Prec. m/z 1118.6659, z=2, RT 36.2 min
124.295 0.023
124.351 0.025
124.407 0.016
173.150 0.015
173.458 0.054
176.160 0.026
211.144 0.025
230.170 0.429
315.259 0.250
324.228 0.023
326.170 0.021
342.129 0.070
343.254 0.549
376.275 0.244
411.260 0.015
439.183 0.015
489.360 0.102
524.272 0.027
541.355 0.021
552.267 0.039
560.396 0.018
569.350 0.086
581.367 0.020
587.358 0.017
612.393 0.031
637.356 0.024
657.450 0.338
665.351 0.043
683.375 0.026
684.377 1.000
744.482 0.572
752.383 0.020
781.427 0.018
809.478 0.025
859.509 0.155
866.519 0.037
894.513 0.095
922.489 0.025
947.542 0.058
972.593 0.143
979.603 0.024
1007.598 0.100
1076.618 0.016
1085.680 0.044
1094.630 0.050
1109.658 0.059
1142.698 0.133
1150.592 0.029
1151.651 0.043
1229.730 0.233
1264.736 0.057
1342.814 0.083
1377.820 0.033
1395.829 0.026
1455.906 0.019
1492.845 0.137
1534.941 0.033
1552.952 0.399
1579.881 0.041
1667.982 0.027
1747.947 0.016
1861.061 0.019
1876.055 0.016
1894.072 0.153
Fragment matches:
| m/z | ion |
|---|---|
| 376.275 | y1 +K[+229.1629] |
| 489.360 | y2 +L |
| 560.396 | y3 +A |
| 657.450 | y4 +P |
| 744.482 | y5 +S |
| 859.509 | y6 +D |
| 972.593 | y7 +L |
| 1085.680 | y8 +L |
| 1142.698 | y9 +G |
| 1229.730 | y10 +S |
| 1342.814 | y11 +L |
| 1455.906 | y12 +L |
| 1552.952 | y13 +P |
| 1667.982 | y14 +D |
| 1894.072 | y16 +PE |
| 947.542 | y16++ |
| 343.254 | b1 +[+229.1629]-L |
| 569.350 | b3 +PE |
| 684.377 | b4 +D |
| 781.427 | b5 +P |
| 894.513 | b6 +L |
| 1007.598 | b7 +L |
| 1094.630 | b8 +S |
| 1151.651 | b9 +G |
| 1264.736 | b10 +L |
| 1377.820 | b11 +L |
| 1492.845 | b12 +D |
| 1579.881 | b13 +S |
| 1861.061 | b16 +PAL |
| 1534.941 | y13-H2O |
| 1876.055 | y16-H2O |
| 1076.618 | b8-H2O |
| 315.259 | a1 |
| 541.355 | a3 |
| 866.519 | a6 |
| 979.603 | a7 |
| 1109.658 | precursor-H2O++ |
| 211.144 | internal PL |
| 324.228 | internal PLL |
| 326.170 | internal DPL |
| 342.129 | internal PED |
| 411.260 | internal PLLS |
| 439.183 | internal PEDP |
| 552.267 | internal PEDPL |
| 581.367 | internal PLLSGL |
| 665.351 | internal PEDPLL |
| 230.170 | whole tag |
Proposed peptides:
1) [+229.1629]-LPEDPLLSGLLDSPALK[+229.1629] (prob. 99%)
Mods: a TMT 6/10/11-plex tag on the N-terminus and a TMT 6/10/11-plex tag on K17 | Precursor mass error: +1.8 ppm | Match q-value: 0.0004 | Taxon: Homo sapiens | Observed mass: 2235.317 Da

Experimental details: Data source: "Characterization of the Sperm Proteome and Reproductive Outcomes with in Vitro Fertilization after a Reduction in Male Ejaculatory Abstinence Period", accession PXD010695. Origin (species): Homo sapiens. The sample: material: sperm from semen; clinical group: normal. The proteins were cleaved with trypsin. Spectra were acquired by HCD fragmentation; the instrument was Orbitrap Fusion.